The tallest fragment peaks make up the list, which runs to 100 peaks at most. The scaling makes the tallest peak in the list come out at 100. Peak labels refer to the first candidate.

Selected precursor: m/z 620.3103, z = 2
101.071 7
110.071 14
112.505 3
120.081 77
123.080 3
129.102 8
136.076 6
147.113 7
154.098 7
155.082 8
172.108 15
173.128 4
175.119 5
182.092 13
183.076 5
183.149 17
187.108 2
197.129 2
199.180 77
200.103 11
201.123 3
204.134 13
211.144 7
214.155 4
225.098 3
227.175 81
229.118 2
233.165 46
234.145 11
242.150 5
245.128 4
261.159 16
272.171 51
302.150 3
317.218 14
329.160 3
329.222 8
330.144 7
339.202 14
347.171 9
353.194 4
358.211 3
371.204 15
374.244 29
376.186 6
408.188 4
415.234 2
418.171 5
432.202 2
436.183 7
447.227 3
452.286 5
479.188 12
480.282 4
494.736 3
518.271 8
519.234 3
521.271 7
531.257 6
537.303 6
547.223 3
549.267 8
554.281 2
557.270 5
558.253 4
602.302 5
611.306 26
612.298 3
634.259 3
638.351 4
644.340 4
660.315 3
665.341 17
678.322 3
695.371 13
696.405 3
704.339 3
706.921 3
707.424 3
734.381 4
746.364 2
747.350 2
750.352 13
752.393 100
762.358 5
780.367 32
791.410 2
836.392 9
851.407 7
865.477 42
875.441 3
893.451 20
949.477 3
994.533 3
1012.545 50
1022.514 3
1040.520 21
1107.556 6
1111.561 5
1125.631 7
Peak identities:
  120.081 imm(F)
  780.367 y6
  611.306 p-H2O(2+)
  1040.520 y8
  893.451 y7
  665.341 y5
  172.108 a2
  371.204 y3
  110.071 imm(H)
  182.092 b2-H2O
  200.103 b2
  234.145 y2
  347.171 b3
  129.102 y1-H2O
  518.271 y4
  101.071 a1
  851.407 b7-H2O
  147.113 y1
  330.144 b3-NH3
  376.186 internal-FLD
  557.270 b5-H2O
  1111.561 y9
  762.358 y6-H2O
  183.076 b2-NH3
  558.253 b5-NH3
  353.194 y3-H2O
  494.736 b8-H2O(2+)
  447.227 y7(2+)
  1022.514 y8-H2O
  875.441 y7-H2O
  329.160 b3-H2O
  519.234 internal-FFHS
  704.339 b6-H2O
  432.202 internal-FFH
Match: QAFLDFFHSK
Match confidence: 99%
Chemical formula: C60H82N14O15
Calculated mass: 1238.6084 Da
Precursor mass error: -1.9 ppm
Matched intensity: 32%
Cleavages seen: 9 of 9
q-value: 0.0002

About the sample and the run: Digestion: trypsin. Run on Orbitrap Exploris 480, fragmented with HCD.